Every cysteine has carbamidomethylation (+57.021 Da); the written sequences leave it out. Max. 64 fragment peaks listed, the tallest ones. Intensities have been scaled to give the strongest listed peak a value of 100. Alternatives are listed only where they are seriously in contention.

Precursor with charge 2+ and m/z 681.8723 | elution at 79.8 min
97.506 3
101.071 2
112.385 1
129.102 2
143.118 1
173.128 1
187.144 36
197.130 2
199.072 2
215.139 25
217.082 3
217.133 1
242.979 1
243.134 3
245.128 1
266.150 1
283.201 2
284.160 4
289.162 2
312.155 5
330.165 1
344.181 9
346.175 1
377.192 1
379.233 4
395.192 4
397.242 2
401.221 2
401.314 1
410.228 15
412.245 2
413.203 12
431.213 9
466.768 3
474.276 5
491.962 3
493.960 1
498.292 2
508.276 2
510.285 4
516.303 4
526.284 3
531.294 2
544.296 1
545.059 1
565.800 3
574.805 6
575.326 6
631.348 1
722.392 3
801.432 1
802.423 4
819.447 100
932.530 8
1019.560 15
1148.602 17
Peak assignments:
187.144  a2+
197.130  b2-H2O+
199.072  internal-ES-H2O
215.139  b2+
217.082  internal-ES
217.133  internal-PF-CO
243.134  internal-LE
245.128  internal-PF
289.162  y3+
312.155  internal-LES-H2O
330.165  internal-LES
344.181  b3+
346.175  internal-PFT
401.221  y8-H2O++
410.228  y8++
413.203  b4-H2O+
431.213  b4+
466.768  y9++
474.276  y5+
510.285  y10++
516.303  a5+
526.284  b5-H2O+
531.294  internal-PFTGK
544.296  b5+
565.800  y11-H2O++
574.805  y11++
575.326  y6+
631.348  y12++
722.392  y7+
801.432  y8-H2O+
802.423  y8-NH3+
819.447  y8+
932.530  y9+
1019.560  y10+
1148.602  y11+
Likeliest peptide: TLESLPFTGKGGR (near certain)
Theoretical neutral mass: 1361.7303 Da; Matched intensity: 88%; Bond coverage: 9 of 12; Measured neutral mass: 1361.730 Da; Residues whose order the peaks leave open: G9-K10, G11-R13

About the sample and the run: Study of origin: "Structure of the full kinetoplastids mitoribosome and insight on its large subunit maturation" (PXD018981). Species listed for the study: Leishmania tarentolae and Trypanosoma cruzi cruzi. Cryo-EM study of mitoribosomes purified from the kinetoplastid parasites Leishmania tarentolae and Trypanosoma cruzi. Proteomics of the purified mitoribosome samples identifies their protein composition. The two species are analysed separately, without a treatment comparison. Peptides were produced with trypsin as the protease. The instrument used was Q Exactive.